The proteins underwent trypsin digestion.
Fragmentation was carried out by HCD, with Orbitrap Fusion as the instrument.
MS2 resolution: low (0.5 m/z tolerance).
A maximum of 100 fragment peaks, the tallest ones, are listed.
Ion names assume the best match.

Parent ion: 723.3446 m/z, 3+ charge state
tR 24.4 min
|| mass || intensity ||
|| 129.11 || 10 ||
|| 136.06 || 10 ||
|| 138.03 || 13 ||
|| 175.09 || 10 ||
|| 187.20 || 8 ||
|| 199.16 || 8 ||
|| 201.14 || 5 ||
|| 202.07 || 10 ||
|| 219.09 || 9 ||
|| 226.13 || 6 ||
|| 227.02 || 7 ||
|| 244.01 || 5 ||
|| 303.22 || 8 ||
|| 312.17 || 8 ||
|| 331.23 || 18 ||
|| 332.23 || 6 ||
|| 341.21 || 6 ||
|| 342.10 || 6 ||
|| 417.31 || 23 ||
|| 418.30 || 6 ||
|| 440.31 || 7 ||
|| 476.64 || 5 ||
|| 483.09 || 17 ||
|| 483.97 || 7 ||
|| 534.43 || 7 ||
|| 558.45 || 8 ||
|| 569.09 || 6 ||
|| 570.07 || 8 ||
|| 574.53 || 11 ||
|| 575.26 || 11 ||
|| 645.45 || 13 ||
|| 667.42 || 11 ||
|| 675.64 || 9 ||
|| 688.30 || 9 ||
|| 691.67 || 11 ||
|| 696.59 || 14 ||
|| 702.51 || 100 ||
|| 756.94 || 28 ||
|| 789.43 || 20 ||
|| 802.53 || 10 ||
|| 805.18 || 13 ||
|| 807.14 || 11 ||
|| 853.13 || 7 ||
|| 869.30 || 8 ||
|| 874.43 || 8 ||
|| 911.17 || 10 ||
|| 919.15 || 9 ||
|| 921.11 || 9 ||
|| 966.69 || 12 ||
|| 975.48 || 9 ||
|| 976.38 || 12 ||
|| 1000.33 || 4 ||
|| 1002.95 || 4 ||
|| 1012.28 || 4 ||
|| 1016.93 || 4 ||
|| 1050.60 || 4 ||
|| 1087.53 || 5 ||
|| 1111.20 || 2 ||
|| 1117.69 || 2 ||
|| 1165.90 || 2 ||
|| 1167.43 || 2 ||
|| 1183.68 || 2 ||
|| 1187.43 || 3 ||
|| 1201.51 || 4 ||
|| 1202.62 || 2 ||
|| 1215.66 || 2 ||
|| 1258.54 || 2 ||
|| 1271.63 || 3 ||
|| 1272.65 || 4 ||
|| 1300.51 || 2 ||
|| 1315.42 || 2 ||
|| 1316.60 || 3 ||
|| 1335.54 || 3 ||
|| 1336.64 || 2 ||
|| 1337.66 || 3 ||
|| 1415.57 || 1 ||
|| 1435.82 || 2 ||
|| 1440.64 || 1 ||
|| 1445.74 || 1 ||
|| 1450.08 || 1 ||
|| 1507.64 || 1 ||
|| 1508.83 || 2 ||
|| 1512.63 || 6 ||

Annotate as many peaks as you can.
y1 175.09
y2 303.22
y5++ 331.23
y7++ 417.31
y12++ 675.64
y16++ 919.15
y17++ 975.48
b2 219.09
b5 575.26
b6 688.30
b12 1335.54
b13++ 696.59
b14 1507.64
b15++ 805.18
y9-NH3 1087.53
y17-H2O++ 966.69
b2-H2O 201.14
b12 isotope 1336.64

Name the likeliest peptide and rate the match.
AM[Oxidation]LDQLMGTSRDGDTTRQR
Conf.: near certain, 99%

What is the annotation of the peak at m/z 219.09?
You are looking at b2 at m/z 219.09, which corresponds to the first 2 residues (AM), charge 1+.

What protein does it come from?
Putative RNA-binding protein Luc7-like 2 (Luc7l2, Q7TNC4), residues 9 to 27.

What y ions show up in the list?
y1, y2, y5, y7, y12, y16 and y17.

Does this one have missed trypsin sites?
2, after R11 and R17.